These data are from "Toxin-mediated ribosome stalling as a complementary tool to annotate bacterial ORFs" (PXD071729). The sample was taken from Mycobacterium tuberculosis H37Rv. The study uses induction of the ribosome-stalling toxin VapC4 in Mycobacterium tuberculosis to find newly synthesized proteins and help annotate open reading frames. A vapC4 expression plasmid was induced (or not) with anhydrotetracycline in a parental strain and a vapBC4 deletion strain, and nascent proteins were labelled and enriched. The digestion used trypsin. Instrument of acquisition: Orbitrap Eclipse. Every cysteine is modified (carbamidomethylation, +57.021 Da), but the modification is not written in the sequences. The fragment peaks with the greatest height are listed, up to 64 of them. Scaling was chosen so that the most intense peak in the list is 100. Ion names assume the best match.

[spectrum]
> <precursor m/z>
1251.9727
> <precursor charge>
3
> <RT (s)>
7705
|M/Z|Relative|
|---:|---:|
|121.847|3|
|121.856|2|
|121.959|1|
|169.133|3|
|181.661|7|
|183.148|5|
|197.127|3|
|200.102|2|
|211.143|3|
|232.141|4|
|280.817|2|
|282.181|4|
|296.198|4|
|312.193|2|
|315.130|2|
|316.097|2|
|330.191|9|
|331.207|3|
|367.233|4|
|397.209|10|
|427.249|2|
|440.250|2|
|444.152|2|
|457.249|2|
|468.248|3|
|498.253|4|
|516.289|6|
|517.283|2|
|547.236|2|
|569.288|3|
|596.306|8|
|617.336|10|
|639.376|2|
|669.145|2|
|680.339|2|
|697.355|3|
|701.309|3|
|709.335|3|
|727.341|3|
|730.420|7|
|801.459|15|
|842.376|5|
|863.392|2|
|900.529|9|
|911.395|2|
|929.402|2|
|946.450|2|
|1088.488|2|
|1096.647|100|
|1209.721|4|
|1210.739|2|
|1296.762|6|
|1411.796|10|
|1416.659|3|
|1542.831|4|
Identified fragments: 169.13 [internal-PV-CO], 183.15 [internal-PL-CO], 197.13 [internal-PV], 200.10 [internal-AQ], 211.14 [internal-PL], 232.14 [y2], 282.18 [internal-PLA], 296.20 [internal-PVV], 312.19 [internal-TPL], 315.13 [internal-DAQ], 331.21 [y3], 367.23 [internal-PVVA], 397.21 [internal-PLAD], 468.25 [internal-PLADA], 516.29 [y5], 547.24 [b5], 596.31 [internal-PLADAQ], 617.34 [y6], 701.31 [b7-H2O], 730.42 [y7], 801.46 [y8], 900.53 [y9], 1088.49 [b12], 1096.65 [y11], 1209.72 [y12], 1296.76 [y13], 1411.80 [y14], 1416.66 [b15], 1542.83 [y15]
Putative IDs: {"VGVCMATSGPGATNLVTPLADAQMDSIPVVAITGQVGR": "high, 90%"}
Chemical formula: C159H269N45O53S3 | Mass error: +1.7 ppm | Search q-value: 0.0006 | Protein match: Acetolactate synthase large subunit IlvB1 (ilvB1, P9WG41) | Protein's organism: Mycobacterium tuberculosis | Neutral mass: 3752.896 Da | Order not shown by the fragments: V1-M5, A6-A12, T13-L15, V16-Q23, P28-V29, G34-Q35, G37-R38